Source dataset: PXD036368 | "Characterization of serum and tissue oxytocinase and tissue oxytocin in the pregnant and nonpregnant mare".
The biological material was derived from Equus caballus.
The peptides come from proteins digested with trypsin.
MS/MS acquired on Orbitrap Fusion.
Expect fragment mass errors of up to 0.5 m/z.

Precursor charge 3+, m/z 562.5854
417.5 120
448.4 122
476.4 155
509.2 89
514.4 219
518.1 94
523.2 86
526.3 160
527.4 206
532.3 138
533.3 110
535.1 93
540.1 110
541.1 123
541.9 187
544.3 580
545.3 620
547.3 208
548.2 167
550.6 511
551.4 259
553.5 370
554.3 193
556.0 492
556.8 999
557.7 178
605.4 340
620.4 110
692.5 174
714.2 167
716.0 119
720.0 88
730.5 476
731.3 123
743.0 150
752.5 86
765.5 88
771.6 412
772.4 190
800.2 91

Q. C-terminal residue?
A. Lysine, symbol K.

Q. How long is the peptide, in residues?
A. It has 15 residues.

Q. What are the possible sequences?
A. SGGTC[Carbamidomethyl]HFSSC[Carbamidomethyl]PLFTK - 0.99

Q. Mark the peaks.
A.
mz,ion
541.1,b(10)^2+
556.8,parent-18^3+
605.4,y(5)
692.5,y(11)^2+
720.0,b(13)^2+
743.0,y(12)^2+
765.5,y(6)
771.6,y(13)^2+
800.2,y(14)^2+

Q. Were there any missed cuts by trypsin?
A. No missed sites.

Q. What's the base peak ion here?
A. The ion observed at m/z 556.8 is parent-18^3+. It represents the whole peptide after loss of water.

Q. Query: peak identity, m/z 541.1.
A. m/z 541.1 is b(10)^2+: the first 10 residues (SGGTCHFSSC), charge 2+.